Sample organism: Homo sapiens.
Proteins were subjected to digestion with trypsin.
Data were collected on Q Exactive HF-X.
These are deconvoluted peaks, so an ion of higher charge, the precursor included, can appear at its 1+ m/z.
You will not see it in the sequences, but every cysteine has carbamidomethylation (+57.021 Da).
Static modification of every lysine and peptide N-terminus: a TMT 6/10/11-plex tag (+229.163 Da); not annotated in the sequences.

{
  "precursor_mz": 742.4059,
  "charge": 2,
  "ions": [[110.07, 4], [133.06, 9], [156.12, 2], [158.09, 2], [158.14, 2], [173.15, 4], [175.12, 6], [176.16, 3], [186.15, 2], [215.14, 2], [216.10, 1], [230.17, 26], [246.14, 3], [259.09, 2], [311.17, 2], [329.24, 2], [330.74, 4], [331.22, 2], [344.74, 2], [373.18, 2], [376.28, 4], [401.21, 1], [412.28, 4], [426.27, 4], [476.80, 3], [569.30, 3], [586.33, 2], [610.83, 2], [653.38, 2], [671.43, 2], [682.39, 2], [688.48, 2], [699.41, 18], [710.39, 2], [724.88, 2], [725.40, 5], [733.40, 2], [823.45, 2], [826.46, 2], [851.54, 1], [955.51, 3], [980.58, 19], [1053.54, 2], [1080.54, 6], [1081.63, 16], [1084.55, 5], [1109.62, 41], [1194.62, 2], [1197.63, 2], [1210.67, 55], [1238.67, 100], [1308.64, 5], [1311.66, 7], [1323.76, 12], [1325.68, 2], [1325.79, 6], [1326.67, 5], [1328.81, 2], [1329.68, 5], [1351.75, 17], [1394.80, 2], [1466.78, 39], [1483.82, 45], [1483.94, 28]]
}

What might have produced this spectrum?
TKYEEEIN
Est. probability: 99%

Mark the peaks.
133.06 [y1] | 246.14 [y2] | 331.22 [b1] | 688.48 [b2] | 851.54 [b3] | 980.58 [b4] | 1109.62 [b5] | 1238.67 [b6] | 1351.75 [b7] | 610.83 [b6-H2O^2] | 1081.63 [a5] | 1210.67 [a6] | 1323.76 [a7] | 733.40 [parent-H2O^2] | 230.17 [whole tag]

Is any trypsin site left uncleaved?
The number of missed sites is 1: after K2.